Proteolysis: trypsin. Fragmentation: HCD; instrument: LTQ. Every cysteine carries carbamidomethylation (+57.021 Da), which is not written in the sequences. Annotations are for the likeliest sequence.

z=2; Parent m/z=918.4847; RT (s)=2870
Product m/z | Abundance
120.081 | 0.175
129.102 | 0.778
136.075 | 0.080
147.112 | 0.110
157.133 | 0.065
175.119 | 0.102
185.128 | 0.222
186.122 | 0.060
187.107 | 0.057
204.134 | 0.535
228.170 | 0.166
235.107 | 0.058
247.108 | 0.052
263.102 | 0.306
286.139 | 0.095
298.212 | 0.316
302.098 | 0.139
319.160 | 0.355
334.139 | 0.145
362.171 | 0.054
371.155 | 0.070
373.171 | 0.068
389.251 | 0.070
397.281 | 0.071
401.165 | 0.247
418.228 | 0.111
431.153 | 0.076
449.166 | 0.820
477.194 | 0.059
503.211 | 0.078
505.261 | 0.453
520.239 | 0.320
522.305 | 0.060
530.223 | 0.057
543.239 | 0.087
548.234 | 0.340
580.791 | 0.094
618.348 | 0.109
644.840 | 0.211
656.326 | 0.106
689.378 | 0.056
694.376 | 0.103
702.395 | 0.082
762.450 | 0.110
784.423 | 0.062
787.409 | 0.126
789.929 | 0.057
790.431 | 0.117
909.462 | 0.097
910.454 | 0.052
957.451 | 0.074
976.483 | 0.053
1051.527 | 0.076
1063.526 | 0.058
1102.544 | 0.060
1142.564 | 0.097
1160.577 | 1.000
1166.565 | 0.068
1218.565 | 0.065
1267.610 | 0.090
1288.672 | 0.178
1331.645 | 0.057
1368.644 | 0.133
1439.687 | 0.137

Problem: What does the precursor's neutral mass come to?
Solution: It is 1834.955 Da, since (m/z − 1.00728) × 2 gives that value.

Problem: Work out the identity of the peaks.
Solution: 136.075 [Y immonium] | 157.133 [a2] | 175.119 [y1] | 185.128 [b2] | 298.212 [b3] | 389.251 [y3] | 397.281 [b4] | 762.450 [y6] | 1051.527 [y8] | 1166.565 [y9] | 1267.610 [y10] | 1368.644 [y11] | 1439.687 [y12]

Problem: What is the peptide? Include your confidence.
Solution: ALLVATTDCEPLYLTR 0.99

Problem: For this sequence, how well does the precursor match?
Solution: Since the calculated m/z is 918.4822, the error works out to +2.7 ppm.

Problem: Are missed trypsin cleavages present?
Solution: No.